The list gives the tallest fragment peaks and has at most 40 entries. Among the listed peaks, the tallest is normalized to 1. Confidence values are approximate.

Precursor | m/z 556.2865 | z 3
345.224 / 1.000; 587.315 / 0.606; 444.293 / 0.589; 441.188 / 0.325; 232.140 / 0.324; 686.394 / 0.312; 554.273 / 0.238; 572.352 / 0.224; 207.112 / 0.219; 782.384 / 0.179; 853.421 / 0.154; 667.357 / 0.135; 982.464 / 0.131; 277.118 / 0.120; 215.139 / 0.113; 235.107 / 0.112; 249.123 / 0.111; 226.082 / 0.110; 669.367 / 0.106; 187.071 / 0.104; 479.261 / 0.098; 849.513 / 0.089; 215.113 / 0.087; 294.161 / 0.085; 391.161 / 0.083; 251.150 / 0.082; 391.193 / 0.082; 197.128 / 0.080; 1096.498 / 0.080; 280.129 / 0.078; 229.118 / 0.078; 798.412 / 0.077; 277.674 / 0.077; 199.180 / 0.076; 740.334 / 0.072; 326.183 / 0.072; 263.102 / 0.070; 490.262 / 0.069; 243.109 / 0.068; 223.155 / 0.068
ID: SFIKDVQFDPVTDR (90%)
Formula: C75H115N19O24
Theoretical neutral mass: 1665.8362 Da
Precursor error: +0.9 ppm
Share of listed intensity explained: 17%
Bond coverage: 4 of 13
Protein match: Large ribosomal subunit protein bL25 (rplY, Q8KCQ1)
Location: 72-85
Species: Chlorobaculum tepidum
Measured neutral mass: 1665.838 Da
Stretches of unproven order: S1-F2, I3-D9, T12-R14
Peak labels:
345.224 / 1.000 <unknown>; 587.315 / 0.606 <y5>; 444.293 / 0.589 <unknown>; 441.188 / 0.325 <unknown>; 232.140 / 0.324 <unknown>; 686.394 / 0.312 <unknown>; 554.273 / 0.238 <unknown>; 572.352 / 0.224 <unknown>; 207.112 / 0.219 <a2>; 782.384 / 0.179 <unknown>; 853.421 / 0.154 <unknown>; 667.357 / 0.135 <unknown>; 982.464 / 0.131 <unknown>; 277.118 / 0.120 <unknown>; 215.139 / 0.113 <unknown>; 235.107 / 0.112 <b2>; 249.123 / 0.111 <unknown>; 226.082 / 0.110 <unknown>; 669.367 / 0.106 <unknown>; 187.071 / 0.104 <unknown>; 479.261 / 0.098 <unknown>; 849.513 / 0.089 <unknown>; 215.113 / 0.087 <unknown>; 294.161 / 0.085 <y5²⁺>; 391.161 / 0.083 <unknown>; 251.150 / 0.082 <unknown>; 391.193 / 0.082 <y3>; 197.128 / 0.080 <unknown>; 1096.498 / 0.080 <unknown>; 280.129 / 0.078 <unknown>; 229.118 / 0.078 <unknown>; 798.412 / 0.077 <unknown>; 277.674 / 0.077 <unknown>; 199.180 / 0.076 <unknown>; 740.334 / 0.072 <unknown>; 326.183 / 0.072 <unknown>; 263.102 / 0.070 <unknown>; 490.262 / 0.069 <y4>; 243.109 / 0.068 <unknown>; 223.155 / 0.068 <unknown>

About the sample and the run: Taxon: Chlorobaculum tepidum TLS. The sample: material: whole cell lysate; time: 40 hours post incubation. Digestion enzyme: trypsin. Fragmentation was carried out by HCD.